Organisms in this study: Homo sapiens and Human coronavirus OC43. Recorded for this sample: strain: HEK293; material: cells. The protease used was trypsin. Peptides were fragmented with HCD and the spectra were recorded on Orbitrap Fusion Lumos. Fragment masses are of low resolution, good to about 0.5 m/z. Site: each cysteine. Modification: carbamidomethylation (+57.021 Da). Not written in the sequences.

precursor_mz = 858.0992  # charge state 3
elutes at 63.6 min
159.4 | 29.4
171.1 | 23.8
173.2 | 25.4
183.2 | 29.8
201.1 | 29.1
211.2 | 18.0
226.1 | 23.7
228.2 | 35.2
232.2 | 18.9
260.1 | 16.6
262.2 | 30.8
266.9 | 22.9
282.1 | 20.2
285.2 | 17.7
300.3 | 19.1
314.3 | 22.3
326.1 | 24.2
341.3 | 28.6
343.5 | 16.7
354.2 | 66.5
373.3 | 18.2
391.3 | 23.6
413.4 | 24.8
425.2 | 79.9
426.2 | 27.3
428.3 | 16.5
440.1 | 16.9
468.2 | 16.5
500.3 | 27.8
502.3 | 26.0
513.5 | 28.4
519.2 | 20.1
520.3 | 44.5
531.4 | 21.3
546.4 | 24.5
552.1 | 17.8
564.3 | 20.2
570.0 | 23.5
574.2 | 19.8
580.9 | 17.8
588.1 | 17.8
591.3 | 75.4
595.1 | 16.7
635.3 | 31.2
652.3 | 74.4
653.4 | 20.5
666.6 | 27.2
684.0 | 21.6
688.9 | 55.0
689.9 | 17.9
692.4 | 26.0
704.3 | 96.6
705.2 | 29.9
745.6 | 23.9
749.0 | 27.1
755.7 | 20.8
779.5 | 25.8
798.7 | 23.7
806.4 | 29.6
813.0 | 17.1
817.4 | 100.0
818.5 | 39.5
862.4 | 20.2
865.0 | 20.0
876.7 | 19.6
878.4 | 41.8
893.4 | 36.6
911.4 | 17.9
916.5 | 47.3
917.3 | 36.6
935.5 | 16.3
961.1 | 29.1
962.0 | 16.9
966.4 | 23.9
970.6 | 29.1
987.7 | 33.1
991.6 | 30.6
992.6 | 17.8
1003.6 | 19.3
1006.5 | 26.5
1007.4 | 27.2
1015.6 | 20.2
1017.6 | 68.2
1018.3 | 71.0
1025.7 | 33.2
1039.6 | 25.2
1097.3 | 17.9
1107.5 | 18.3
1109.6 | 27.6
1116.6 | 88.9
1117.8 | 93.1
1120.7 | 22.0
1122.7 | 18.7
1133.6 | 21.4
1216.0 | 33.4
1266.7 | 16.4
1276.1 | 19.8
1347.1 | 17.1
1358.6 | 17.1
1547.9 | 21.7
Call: LNPQQAPLYGDCVVTVLLAEEDK (prob. 99%)
Formula: C113H182N28O38S; Theoretical neutral mass: 2571.2891 Da; Mass error: -5.2 ppm; Explained intensity: 39%; Bonds covered: 13 of 22; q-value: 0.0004; Species: Homo sapiens; Precursor neutral mass: 2571.276 Da; Stretches of unproven order: L1-N2, P3-A6, P7-L8, G10-V13, D22-K23
Interpreted peaks:
- 262.2: y2
- 391.3: y3
- 520.3: y4
- 591.3: y5
- 704.3: y6
- 817.4: y7
- 916.5: y8
- 1017.6: y9
- 1116.6: y10
- 961.1: y17 2+
- 228.2: b2
- 652.3: b6
- 862.4: b8
- 1025.7: b9
- 878.4: b16 2+
- 935.5: b17 2+
- 991.6: b18 2+
- 1358.6: y12-NH3
- 564.3: b5-NH3
- 635.3: b6-NH3
- 1018.3: b19-H2O 2+
- 425.2: a4
- 653.4: b6 isotope
- 705.2: y6 isotope
- 818.5: y7 isotope